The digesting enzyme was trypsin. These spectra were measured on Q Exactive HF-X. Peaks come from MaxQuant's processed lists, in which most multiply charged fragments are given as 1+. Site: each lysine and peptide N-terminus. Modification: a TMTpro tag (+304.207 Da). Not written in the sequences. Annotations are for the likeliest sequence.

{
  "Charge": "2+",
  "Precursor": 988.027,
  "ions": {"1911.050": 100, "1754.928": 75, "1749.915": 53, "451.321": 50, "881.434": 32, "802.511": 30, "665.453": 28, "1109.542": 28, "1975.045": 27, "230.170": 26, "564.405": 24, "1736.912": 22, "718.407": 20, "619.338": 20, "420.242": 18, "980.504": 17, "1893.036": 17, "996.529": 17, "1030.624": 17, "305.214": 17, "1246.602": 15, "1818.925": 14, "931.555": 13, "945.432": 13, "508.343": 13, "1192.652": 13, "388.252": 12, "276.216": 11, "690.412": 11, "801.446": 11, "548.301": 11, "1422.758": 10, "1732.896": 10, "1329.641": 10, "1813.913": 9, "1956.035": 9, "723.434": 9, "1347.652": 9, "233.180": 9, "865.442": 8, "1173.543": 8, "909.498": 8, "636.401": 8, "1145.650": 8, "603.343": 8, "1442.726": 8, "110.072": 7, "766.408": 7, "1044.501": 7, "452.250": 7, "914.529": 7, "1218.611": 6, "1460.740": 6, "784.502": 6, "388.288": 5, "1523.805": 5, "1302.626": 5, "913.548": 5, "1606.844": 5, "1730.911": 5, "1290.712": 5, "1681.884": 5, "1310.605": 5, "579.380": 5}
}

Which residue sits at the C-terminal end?
Lysine (K)

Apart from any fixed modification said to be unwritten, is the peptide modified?
Yes; oxidation on M1.

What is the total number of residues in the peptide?
Residues: 11.

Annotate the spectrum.
y1 451.321, b5-CH4SO 881.434, y4 802.511, y3 665.453, b7-CH4SO 1109.542, precursor 1975.045, y2 564.405, b6-CH4SO 980.504, y6 1030.624, intact tag 305.214, b8-CH4SO 1246.602, y5 931.555, b5 945.432, y9 1422.758, b9-CH4SO 1347.652, b7 1173.543, y7 1145.650, b3-CH4SO 603.343, immonium H 110.072, b4-CH4SO 766.408, b6 1044.501, b1 452.250, y5-NH3 914.529, b10-CH4SO 1460.740, y4-H2O 784.502, y10 1523.805, y5-H2O 913.548, y8-H2O 1290.712, b8 1310.605

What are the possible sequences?
M[+15.9949]TNYDVEHTIK - secure, 99%

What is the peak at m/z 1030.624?
Assignment for m/z 1030.624: y6, i.e. the last 6 residues (VEHTIK), charge 1+.

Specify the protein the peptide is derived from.
Annexin A6 (ANXA6, P08133), residues 569 to 579.

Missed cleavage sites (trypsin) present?
None were missed.